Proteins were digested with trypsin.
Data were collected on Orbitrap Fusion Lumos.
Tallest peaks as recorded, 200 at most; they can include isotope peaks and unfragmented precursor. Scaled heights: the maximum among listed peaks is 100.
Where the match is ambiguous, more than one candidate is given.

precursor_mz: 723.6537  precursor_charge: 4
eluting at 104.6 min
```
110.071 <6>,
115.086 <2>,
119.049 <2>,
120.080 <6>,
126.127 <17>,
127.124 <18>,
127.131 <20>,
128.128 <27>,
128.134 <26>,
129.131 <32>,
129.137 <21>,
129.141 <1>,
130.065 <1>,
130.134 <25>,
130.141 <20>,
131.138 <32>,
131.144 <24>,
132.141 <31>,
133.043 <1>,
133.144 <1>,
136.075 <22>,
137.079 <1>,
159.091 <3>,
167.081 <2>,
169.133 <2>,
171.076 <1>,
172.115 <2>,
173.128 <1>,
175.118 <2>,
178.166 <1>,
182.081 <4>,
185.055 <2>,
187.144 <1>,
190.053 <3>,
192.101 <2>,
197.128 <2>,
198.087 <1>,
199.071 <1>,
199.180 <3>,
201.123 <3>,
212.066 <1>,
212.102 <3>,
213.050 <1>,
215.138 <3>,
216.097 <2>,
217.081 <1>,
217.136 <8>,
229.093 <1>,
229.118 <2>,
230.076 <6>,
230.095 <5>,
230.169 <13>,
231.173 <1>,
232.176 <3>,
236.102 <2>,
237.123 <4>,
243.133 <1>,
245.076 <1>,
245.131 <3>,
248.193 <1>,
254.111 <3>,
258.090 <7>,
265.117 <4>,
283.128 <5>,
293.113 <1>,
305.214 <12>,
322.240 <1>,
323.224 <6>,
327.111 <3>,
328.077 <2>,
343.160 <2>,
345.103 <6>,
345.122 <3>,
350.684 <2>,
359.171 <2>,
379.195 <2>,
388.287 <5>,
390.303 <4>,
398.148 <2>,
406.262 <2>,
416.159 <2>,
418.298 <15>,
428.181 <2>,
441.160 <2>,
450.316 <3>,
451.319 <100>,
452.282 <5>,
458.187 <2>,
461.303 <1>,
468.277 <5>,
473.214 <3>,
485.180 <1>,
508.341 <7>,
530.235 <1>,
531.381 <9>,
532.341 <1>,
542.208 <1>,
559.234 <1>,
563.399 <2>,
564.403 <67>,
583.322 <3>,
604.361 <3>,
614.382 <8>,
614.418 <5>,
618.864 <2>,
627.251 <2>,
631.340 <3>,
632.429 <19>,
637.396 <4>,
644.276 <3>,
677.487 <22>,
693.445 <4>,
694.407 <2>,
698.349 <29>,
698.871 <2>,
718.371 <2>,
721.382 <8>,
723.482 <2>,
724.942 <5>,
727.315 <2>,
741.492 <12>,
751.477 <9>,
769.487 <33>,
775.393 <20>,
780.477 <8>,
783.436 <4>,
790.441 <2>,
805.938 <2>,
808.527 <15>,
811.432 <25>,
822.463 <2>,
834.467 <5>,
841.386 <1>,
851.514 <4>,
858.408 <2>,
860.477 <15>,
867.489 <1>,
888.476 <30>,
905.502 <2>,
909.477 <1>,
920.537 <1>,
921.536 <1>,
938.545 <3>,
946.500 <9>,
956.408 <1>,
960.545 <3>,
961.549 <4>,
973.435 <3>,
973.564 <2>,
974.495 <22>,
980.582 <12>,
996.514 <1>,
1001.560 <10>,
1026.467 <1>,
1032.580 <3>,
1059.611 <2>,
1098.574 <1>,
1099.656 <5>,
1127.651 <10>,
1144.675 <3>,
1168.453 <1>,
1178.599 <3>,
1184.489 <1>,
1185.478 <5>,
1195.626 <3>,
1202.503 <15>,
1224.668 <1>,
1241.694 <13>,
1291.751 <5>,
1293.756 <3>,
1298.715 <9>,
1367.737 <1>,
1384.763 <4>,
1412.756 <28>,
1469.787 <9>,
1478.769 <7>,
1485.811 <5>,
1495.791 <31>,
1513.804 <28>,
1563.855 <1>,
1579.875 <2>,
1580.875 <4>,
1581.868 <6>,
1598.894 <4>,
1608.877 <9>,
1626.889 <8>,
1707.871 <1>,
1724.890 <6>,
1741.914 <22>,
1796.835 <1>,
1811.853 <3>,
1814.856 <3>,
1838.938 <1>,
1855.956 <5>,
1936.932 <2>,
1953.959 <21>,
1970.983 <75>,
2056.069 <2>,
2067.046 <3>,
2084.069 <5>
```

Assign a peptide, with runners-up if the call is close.
(tmtpro)-IITHPNFNGNTLDNDIMLIK(tmtpro)
Confidence: very high

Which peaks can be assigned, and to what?
110.071 = imm H, 120.080 = imm F, 126.127 = tag reporter, 127.124 = tag reporter, 127.131 = tag reporter, 128.128 = tag reporter, 128.134 = tag reporter, 129.131 = tag reporter, 129.137 = tag reporter, 129.141 = tag reporter, 130.134 = tag reporter, 130.141 = tag reporter, 131.138 = tag reporter, 131.144 = tag reporter, 132.141 = tag reporter, 133.144 = tag reporter, 187.144 = int(IT-CO), 197.128 = int(IT-H2O), 198.087 = int(NT-H2O), 201.123 = int(LD-CO), 212.102 = int(PN), 215.138 = int(IT), 216.097 = int(NT), 217.136 = int(IM-CO), 229.118 = int(LD), 230.076 = int(DN), 245.131 = int(IM), 305.214 = cleaved tag, 343.160 = int(LDN), 345.103 = int(DND), 359.171 = int(PNF), 390.303 = a1, 418.298 = b1, 451.319 = y1, 458.187 = int(LDND), 473.214 = int(PNFN), 530.235 = int(PNFNG), 531.381 = b2, 564.403 = y2, 614.418 = b3-H2O, 632.429 = b3, 644.276 = int(PNFNGN), 677.487 = y3, 741.492 = a4, 751.477 = b4-H2O, 769.487 = b4, 808.527 = y4, 980.582 = b6, 1099.656 = a7, 1127.651 = b7, 1224.668 = b8-NH3, 1241.694 = b8, 1298.715 = b9, 1384.763 = a10, 1412.756 = b10, 1485.811 = a11, 1495.791 = b11-H2O, 1513.804 = b11, 1598.894 = a12, 1608.877 = b12-H2O, 1626.889 = b12, 1724.890 = b13-NH3, 1741.914 = b13, 1838.938 = b14-NH3, 1855.956 = b14, 1953.959 = b15-NH3, 1970.983 = b15, 2056.069 = a16, 2067.046 = b16-NH3, 2084.069 = b16